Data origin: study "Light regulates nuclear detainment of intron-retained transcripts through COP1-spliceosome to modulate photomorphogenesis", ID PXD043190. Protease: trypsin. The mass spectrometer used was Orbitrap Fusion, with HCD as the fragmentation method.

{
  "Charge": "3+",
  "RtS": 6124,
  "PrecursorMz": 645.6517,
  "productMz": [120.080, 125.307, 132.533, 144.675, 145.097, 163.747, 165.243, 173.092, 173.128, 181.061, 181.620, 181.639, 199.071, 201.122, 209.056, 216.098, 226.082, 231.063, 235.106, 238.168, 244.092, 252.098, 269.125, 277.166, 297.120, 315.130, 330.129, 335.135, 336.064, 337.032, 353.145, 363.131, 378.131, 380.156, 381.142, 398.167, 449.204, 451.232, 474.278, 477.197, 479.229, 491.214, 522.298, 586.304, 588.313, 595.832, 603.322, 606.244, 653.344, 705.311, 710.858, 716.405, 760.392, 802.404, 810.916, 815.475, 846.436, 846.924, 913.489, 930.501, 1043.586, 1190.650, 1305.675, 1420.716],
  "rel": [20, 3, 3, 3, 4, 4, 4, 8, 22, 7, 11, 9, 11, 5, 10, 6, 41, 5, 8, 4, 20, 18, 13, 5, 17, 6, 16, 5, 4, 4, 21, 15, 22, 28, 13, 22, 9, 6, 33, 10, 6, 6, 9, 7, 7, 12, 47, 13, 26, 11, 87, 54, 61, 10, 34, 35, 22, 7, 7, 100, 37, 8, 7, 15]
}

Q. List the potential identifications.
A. ENATVDDFIDVIEGNRK, 99%

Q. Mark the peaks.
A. 120.08 imm F | 145.10 internal-AT-CO | 173.09 internal-AT | 173.13 internal-TV-CO | 201.12 internal-TV | 216.10 a2 | 226.08 b2-H2O | 231.06 internal-DD | 244.09 b2 | 297.12 b3-H2O | 315.13 b3 | 330.13 internal-VDD | 378.13 internal-DDF | 398.17 b4-H2O | 474.28 y4 | 477.20 internal-VDDF | 491.21 internal-DDFI | 522.30 y9²⁺ | 595.83 y10²⁺ | 603.32 y5 | 653.34 y11²⁺ | 710.86 y12²⁺ | 716.41 y6 | 760.39 y13²⁺ | 802.40 y14-NH3²⁺ | 810.92 y14²⁺ | 815.48 y7 | 846.44 y15²⁺ | 930.50 y8 | 1043.59 y9 | 1190.65 y10 | 1305.68 y11 | 1420.72 y12

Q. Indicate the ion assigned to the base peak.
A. The peak at m/z 930.501 is y8: the last 8 residues (DVIEGNRK), charge 1+.

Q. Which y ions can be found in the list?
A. y4, y5, y6, y7, y8, y9, y10, y11, y12, y13, y14 and y15.

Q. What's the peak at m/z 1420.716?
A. Peak m/z 1420.716 -> y12: the last 12 residues (DDFIDVIEGNRK), charge 1+.

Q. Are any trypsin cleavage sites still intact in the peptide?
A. The count is 1, after R16.